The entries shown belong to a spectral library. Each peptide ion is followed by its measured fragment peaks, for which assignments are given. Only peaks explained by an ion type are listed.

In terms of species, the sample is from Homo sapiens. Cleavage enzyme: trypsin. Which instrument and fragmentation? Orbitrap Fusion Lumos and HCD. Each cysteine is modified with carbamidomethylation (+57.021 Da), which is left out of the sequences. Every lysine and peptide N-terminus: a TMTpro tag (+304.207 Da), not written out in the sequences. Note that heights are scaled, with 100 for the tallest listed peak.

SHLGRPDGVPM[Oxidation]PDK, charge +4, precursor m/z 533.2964
185.092 2 int(PD-CO)
213.087 3 int(PD)
217.101 2 int(PM[Oxidation]-CO)
245.096 16 int(PM[Oxidation])
265.157 2 b2++
305.215 3 cleaved tag
332.204 11 y3++
373.722 1 y4-CH4SO++
375.543 3 b8+++
392.247 2 b1
405.722 1 y4++
408.566 6 b9+++
419.747 1 b5-NH3++
422.249 3 y5-CH4SO++
428.260 4 b5++
440.917 2 b10+++
451.321 24 y1
454.248 2 y5++
517.297 13 p-CH4SO++++
517.548 18 p-CH4SO++++ isotope
529.306 3 b2
554.300 2 b8-NH3++
562.811 36 b8++
566.347 16 y2
603.339 2 b9-H2O++
603.836 2 b9-NH3++
612.345 100 b9++
645.390 2 y3-H2O
660.872 4 b10++
663.400 62 y3
734.388 5 b11++
746.437 2 y4-CH4SO
810.436 1 y4
Assignment confidence: near certain

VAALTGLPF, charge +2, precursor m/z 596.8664
120.081 2 imm F
166.086 1 y1
263.139 100 y2
268.165 1 int(GLP)
305.215 1 cleaved tag
376.288 3 a1
404.283 14 b1
475.321 12 b2
518.364 2 a3
546.358 35 b3
631.446 2 a4
659.442 20 b4
742.478 3 b5-H2O
760.489 13 b5
799.500 18 b6-H2O
817.511 46 b6
902.600 11 a7
930.594 12 b7
Assignment confidence: near certain

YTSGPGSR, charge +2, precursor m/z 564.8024
112.087 5 imm R-NH3
158.093 14 y1-NH3
175.119 65 y1
242.113 8 int(SGP)
245.125 19 y2-NH3
262.151 5 y2
299.135 6 int(SGPG)
302.146 5 y3-NH3
305.215 12 cleaved tag
399.199 52 y4-NH3
416.226 27 y4
440.284 17 a1
456.221 34 y5-NH3
468.278 46 b1
473.247 23 y5
543.253 10 y6-NH3
555.797 62 p-H2O++
560.279 24 y6
569.326 26 b2
628.363 6 a3
638.348 9 b3-H2O
644.300 10 y7-NH3
656.358 38 b3
661.327 50 y7
685.385 5 a4
695.369 14 b4-H2O
713.380 100 b4
867.453 28 b6
936.471 5 b7-H2O
Assignment confidence: near certain

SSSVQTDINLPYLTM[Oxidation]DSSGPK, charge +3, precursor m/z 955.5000
136.076 10 imm Y
305.214 19 cleaved tag
345.141 13 int(QTD)
374.207 24 int(LPY)
392.246 10 b1
438.741 13 y6-H2O++
444.210 10 int(VQTD)
451.320 42 y1
479.278 8 b2
548.303 8 b3-H2O
548.373 73 y2
566.311 31 b3
605.395 55 y3
647.367 9 b4-H2O
665.380 70 b4
692.427 31 y4
758.389 25 y11++
779.458 40 y5
793.438 40 b5
876.471 10 b6-H2O
894.487 55 b6
1009.512 100 b7
1041.522 20 y7
1078.568 36 y8-CH4SO
1122.596 38 b8
1142.572 41 y8
1208.645 14 a9
1236.640 71 b9
1255.650 12 y9
1349.724 73 b10
1451.769 44 y11-CH4SO
1515.770 34 y11
Assignment confidence: near certain

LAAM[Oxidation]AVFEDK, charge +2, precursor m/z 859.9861
305.214 46 cleaved tag
390.304 36 a1
418.299 100 b1
451.320 93 y1
461.341 7 a2
489.336 54 b2
532.378 10 a3
560.373 67 b3
566.347 43 y2
643.410 23 b4-CH4SO
695.390 36 y3
707.410 16 b4
714.447 30 b5-CH4SO
750.446 5 a5
778.444 23 b5
813.516 36 b6-CH4SO
827.987 60 p-CH4SO++
842.457 56 y4
877.513 22 b6
878.517 24 b6 isotope
941.524 19 y5
960.585 14 b7-CH4SO
961.587 14 b7-CH4SO isotope
1012.562 24 y6
1024.582 11 b7
1025.585 12 b7 isotope
1089.624 12 b8-CH4SO
1095.602 13 y7-CH4SO
1153.624 6 b8
1154.629 8 b8 isotope
1166.636 15 y8-CH4SO
1204.656 13 b9-CH4SO
1237.678 13 y9-CH4SO
1268.648 6 b9
1301.674 8 y9
Assignment confidence: near certain

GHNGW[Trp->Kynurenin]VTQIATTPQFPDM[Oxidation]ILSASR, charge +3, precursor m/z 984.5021
120.081 3 imm F
175.119 4 y1
198.123 4 int(PQ-CO)
226.118 24 int(PQ)
230.113 10 int(TQ)
305.214 4 cleaved tag
307.173 4 b3++
335.683 10 b4++
343.197 4 int(TQI)
373.187 8 int(PQF)
420.220 9 y4
422.208 4 b5-NH3++
430.720 70 b5++
471.249 4 b6-H2O++
480.254 44 b6++
499.295 11 b2
503.256 3 y9++
521.773 52 b7-H2O++
530.779 24 b7++
533.304 6 y5
576.791 6 y10++
585.803 39 b8-H2O++
594.808 75 b8++
613.338 10 b3
642.344 4 b9-H2O++
642.837 5 b9-NH3++
646.386 9 y6
651.350 47 b9++
670.360 7 b4
686.869 13 b10++
689.345 12 y12++
728.387 13 b11-H2O++
729.425 16 y7-CH4SO
793.422 10 y7
860.434 18 b5
931.508 6 a6
941.504 36 y9-CH4SO
959.502 26 b6
1005.502 38 y9
1042.538 7 b7-H2O
1060.549 10 b7
1088.572 17 y10-CH4SO
1152.571 15 y10
1170.594 4 b8-H2O
1188.607 12 b8
1216.631 6 y11-CH4SO
1280.629 5 y11
1301.692 10 b9
1313.684 100 y12-CH4SO
1372.727 8 b10
1377.683 66 y12
1414.731 15 y13-CH4SO
1455.767 4 b11-H2O
1473.777 4 b11
1478.729 9 y13
1515.779 24 y14-CH4SO
1556.818 3 b12-H2O
1579.778 16 y14
1586.815 27 y15-CH4SO
1650.814 14 y15
1699.896 5 y16-CH4SO
Assignment confidence: very likely